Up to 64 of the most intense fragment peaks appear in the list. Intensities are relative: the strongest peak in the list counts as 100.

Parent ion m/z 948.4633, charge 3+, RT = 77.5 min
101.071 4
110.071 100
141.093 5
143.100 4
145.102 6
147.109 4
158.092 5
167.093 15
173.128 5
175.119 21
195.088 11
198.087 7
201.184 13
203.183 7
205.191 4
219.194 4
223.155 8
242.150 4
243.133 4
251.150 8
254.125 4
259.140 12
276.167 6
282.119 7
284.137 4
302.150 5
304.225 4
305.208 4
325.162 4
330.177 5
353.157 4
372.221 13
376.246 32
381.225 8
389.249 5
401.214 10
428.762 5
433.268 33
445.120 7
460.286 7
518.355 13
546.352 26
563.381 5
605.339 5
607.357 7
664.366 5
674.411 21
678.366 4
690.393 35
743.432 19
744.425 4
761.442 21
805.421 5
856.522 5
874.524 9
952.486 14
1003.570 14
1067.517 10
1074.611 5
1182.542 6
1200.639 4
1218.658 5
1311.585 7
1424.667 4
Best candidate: (+304.21)-AGLQSLEASGHLEDDFDM(+15.99)FALTR
Probability: 0.99
Lower-ranked matches: none in contention
Mass error: -2.4 ppm; Intensity explained: 81%; Bonds covered: 15 of 22; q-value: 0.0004; From protein: Target of myb1 homolog (Chicken), isoform CRA_a (Tom1, A6JY95); Precursor neutral mass: 2842.368 Da
Interpreted peaks: 101.071 Q immonium; 110.071 H immonium; 158.092 y1-NH3; 167.093 int(GH-CO); 175.119 y1; 195.088 int(GH); 223.155 int(HL-CO); 242.150 int(LQ); 243.133 int(LE); 251.150 int(HL); 259.140 y2-NH3; 276.167 y2; 282.119 int(SGH); 305.208 cleaved tag; 353.157 int(ASGH); 372.221 y3-NH3; 376.246 b1; 389.249 y3; 433.268 b2; 460.286 y4; 518.355 a3; 546.352 b3; 607.357 y5; 674.411 b4; 678.366 b11(2+); 690.393 y6-CH4SO; 743.432 b5-H2O; 744.425 b5-NH3; 761.442 b5; 805.421 y7-CH4SO; 856.522 b6-H2O; 874.524 b6; 952.486 y8-CH4SO; 1003.570 b7; 1067.517 y9-CH4SO; 1074.611 b8; 1182.542 y10-CH4SO; 1200.639 b10-H2O; 1218.658 b10; 1311.585 y11-CH4SO; 1424.667 y12-CH4SO

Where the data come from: Taxon: Rattus rattus. Experimental condition: material: INS-1E insulinoma cells; strain: INS-1E. Digestion enzyme: trypsin. Fragmentation: HCD; instrument: LTQ Orbitrap Velos.